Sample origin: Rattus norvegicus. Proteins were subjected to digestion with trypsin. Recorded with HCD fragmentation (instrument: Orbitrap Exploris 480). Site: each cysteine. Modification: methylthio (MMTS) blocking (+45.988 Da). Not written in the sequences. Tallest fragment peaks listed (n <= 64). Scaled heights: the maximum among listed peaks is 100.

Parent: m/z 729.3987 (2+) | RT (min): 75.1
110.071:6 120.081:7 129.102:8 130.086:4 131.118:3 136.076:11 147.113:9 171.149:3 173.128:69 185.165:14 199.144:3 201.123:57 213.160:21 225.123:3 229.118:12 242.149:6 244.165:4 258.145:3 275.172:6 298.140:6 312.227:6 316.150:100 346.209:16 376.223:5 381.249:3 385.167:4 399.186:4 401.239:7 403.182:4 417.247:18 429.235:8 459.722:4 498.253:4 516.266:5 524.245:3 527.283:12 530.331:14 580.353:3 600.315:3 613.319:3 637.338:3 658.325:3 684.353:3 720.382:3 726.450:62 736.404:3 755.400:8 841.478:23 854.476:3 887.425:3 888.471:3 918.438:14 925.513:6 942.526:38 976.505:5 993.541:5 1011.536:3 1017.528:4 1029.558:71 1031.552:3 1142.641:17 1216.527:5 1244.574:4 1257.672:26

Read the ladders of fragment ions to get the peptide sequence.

The precursor appears at m/z 729.3987 with charge 2+; its neutral mass is 1456.783 Da.

Take water plus a proton (19.018) as the start and read the y series from the C-terminus:
y1 147.113: +128.095 = K
y2 275.172: +128.059 = Q
y3 346.209: +71.037 = A
y4 417.247: +71.038 = A
y5 530.331: +113.084 = L/I
y7 726.450: +196.119 = a gap that may be P + V (this step gives no order)
y8 841.478: +115.028 = D
y9 942.526: +101.048 = T
y10 1029.558: +87.032 = S
y11 1142.641: +113.083 = L/I
y12 1257.672: +115.031 = D
Intact peptide (MH+) less the final y ion: 200.12 = a gap that may be L/I + S, or T + V (this step gives no order)

b series (read from the N-terminus; start 1.007, a proton):
b2 201.123: +200.116 = a gap that may be L/I + S, or T + V (this step gives no order)
b3 316.150: +115.027 = D
b4 429.235: +113.085 = L/I
b5 516.266: +87.031 = S

From these steps alone: <gap 200.116>DLSTD<gap 196.119>LAAQK. Any L could be I.

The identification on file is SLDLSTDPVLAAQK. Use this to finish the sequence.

- SL: calculated 200.116, observed 200.116
- PV: calculated 196.121, observed 196.119
Calculated mass 1456.777 Da; observed 1456.783 Da.

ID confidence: 0.99
Fragment ions: b3 (316.150), y10 (1029.558), a2 (173.128), y7 (726.450), b2 (201.123), y9 (942.526), y12 (1257.672), y8 (841.478), y4 (417.247), y11 (1142.641), y3 (346.209), y5 (530.331), internal LD (229.118), y1 (147.113), y1-18 (129.102), b4 (429.235), a4 (401.239), y2 (275.172), b3-18 (298.140), b5 (516.266), b5-18 (498.253), y1-17 (130.086), y2-17 (258.145), internal PVLA (381.249)
Likely also present: VLVVGM(+15.99)GNSGTDIAVEASHLAK [z=3] - b2 (213.160), b3 (312.227), y7 (755.400), y8 (854.476), y9 (925.513)